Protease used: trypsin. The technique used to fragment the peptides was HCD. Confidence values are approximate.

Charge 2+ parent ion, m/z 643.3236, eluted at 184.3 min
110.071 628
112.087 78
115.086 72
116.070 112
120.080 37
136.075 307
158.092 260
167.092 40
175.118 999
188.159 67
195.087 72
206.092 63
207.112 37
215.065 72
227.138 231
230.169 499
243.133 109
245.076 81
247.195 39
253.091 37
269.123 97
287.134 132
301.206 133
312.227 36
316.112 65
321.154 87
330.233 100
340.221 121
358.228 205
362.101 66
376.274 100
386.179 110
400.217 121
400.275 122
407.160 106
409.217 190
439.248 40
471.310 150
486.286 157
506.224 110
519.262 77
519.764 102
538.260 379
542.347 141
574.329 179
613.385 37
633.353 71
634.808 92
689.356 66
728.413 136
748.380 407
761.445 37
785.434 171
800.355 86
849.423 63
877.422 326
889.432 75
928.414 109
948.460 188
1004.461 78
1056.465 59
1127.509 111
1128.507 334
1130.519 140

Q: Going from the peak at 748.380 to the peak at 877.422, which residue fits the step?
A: The gap is 129.042, which matches glutamate (E), residue mass 129.043.

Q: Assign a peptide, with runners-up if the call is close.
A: [+229.1629]-QQFDEAYR (prob. 99%)

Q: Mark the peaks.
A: 112.087 [Imm-R-NH3], 120.080 [Imm-F], 136.075 [Imm-Y], 158.092 [y1-NH3], 175.118 [y1], 230.169 [tag ion], 245.076 [int(DE)], 316.112 [int(DEA)], 321.154 [y2-NH3], 330.233 [a1], 358.228 [b1], 409.217 [y3], 486.286 [b2], 538.260 [y4], 633.353 [b3], 634.808 [precursor-NH3 2+], 748.380 [b4], 800.355 [y6], 849.423 [a5], 877.422 [b5], 928.414 [y7], 948.460 [b6]
Probably mixed in: [+229.1629]-AVAAADGHDEADLASAGR [z=3] - 400.275 [b2], 471.310 [b3], 542.347 [b4], 574.329 [y6], 613.385 [b5], 689.356 [y7], 728.413 [b6], 785.434 [b7], 889.432 [y9], 1004.461 [y10]